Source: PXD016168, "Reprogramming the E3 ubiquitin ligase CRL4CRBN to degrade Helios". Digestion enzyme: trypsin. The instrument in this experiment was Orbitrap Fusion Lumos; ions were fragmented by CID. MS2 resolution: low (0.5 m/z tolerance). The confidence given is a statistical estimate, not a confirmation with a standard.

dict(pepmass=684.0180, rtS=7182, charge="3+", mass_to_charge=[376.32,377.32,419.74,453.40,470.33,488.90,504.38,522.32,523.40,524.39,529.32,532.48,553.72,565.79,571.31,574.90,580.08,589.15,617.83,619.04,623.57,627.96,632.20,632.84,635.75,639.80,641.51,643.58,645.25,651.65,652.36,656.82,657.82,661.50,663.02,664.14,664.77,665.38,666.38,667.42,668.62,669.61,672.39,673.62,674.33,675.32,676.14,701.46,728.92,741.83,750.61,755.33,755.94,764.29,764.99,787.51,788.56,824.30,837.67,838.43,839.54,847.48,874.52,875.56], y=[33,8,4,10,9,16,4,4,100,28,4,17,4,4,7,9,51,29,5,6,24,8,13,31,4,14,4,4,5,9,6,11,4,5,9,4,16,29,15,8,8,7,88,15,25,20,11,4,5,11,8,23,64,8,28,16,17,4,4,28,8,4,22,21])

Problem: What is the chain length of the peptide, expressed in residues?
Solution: 13 residues in total.

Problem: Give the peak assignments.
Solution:
376.32: y(1)
523.40: y(2)
787.51: y(4)
874.52: y(5)
453.40: b(5) 2+
488.90: b(6) 2+
532.48: b(7) 2+
589.15: b(8) 2+
580.08: b(8)-H2O 2+
524.39: y(2) 13C

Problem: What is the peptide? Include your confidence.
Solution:
- [+229.1629]-M[+15.9949]EHFDASLSTYFK[+229.1629] (prob. 99%)

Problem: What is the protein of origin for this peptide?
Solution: Very long chain fatty acid elongase 5 (ELOVL5, Q9NYP7), residues 1 to 13.